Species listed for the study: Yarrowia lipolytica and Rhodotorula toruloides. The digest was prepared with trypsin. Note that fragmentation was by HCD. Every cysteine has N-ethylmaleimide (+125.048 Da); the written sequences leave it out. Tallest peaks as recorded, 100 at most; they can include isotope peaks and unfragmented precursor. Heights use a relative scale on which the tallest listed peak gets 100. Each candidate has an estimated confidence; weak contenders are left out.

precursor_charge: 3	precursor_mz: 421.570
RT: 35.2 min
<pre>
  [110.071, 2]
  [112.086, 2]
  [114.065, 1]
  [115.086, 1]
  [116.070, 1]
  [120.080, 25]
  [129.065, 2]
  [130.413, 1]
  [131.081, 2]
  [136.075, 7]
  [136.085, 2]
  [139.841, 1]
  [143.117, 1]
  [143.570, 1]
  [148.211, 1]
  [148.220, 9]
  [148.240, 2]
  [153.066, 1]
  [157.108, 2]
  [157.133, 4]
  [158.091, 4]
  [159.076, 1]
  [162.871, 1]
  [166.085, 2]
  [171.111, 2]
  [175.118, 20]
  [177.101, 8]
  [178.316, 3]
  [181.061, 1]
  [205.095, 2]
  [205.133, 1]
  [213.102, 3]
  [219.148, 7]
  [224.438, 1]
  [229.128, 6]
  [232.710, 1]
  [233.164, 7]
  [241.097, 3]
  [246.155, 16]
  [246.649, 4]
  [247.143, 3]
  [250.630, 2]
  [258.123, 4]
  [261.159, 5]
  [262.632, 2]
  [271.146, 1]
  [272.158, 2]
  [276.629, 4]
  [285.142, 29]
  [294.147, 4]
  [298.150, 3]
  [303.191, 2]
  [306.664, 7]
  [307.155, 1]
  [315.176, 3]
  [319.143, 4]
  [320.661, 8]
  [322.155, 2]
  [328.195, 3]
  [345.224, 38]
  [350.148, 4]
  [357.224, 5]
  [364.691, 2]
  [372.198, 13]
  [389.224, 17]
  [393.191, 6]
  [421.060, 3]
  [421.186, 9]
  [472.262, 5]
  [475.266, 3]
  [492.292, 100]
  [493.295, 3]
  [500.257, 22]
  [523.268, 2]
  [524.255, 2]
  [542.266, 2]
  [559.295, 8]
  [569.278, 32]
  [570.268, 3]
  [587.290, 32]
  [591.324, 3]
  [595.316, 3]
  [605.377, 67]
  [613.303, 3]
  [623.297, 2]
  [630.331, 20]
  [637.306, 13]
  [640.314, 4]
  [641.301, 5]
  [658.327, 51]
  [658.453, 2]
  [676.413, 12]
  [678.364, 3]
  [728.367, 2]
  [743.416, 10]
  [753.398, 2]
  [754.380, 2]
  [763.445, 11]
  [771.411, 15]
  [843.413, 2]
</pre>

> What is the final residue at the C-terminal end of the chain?
That is arginine (R).

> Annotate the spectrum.
175.12	y1 +R
246.16	y2 +A
345.22	y3 +V
492.29	y4 +F
246.65	y4^2
605.38	y5 +L
303.19	y5^2
676.41	y6 +A
763.45	y7 +S
315.18	b3 +RGT
158.09	b3^2
372.20	b4 +G
500.26	b5 +Q
250.63	b5^2
587.29	b6 +S
294.15	b6^2
658.33	b7 +A
771.41	b8 +L
157.11	y1-H2O
229.13	y2-NH3
328.20	y3-NH3
475.27	y4-NH3
298.15	b3-NH3
569.28	b6-H2O
570.27	b6-NH3
285.14	b6-H2O^2
640.31	b7-H2O
641.30	b7-NH3
320.66	b7-H2O^2
753.40	b8-H2O
754.38	b8-NH3
472.26	a5
559.30	a6
630.33	a7
743.42	a8
131.08	GT-CO internal
143.12	VA-CO internal
159.08	GT internal
171.11	VA internal
219.15	FV-CO internal
233.16	LF-CO internal
247.14	FV internal
261.16	LF internal
272.16	SAL internal
112.09	imm(R-NH3)
120.08	imm(F)
493.30	y4 isotope

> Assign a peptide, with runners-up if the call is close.
RGTGQSALFVAR
Confidence: confident
Also possible: none close

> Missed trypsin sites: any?
The chain stayed uncut after R1, which makes 1.

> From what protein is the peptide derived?
Coatomer subunit alpha (RHTO0S_13e04566g, A0A061BGH0, Rhodotorula toruloides), residues 419 to 430; the same sequence is also encoded elsewhere (other genes: 2).

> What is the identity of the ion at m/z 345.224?
The peak at m/z 345.224 is y3: the last 3 residues (VAR), charge 1+.